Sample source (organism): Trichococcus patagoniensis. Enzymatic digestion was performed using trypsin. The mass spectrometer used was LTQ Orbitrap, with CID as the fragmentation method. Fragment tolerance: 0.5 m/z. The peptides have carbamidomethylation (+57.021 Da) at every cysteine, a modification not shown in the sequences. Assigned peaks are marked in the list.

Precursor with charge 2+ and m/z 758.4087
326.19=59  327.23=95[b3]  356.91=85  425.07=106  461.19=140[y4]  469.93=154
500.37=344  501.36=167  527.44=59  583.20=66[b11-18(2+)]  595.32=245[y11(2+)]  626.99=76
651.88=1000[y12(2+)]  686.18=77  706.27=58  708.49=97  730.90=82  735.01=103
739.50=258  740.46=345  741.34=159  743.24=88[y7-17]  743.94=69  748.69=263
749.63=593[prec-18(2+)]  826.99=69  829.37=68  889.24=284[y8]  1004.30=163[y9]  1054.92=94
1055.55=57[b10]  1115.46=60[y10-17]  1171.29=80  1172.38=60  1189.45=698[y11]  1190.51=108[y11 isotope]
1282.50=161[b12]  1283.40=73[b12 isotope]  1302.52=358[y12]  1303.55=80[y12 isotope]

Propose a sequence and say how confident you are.
NVIGQDEAIDKVSK
Assignment confidence: 0.99
Other contenders: none in contention

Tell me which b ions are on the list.
b3, b10 and b12.

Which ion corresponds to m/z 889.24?
At m/z 889.24 the ion is y8, which denotes the last 8 residues (EAIDKVSK), charge 1+.

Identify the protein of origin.
ATP-dependent Clp protease ATP-binding subunit ClpE (C8U37_10190, A0A2T5IR01), residues 435 to 448.

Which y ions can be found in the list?
y4, y8, y9, y11 and y12.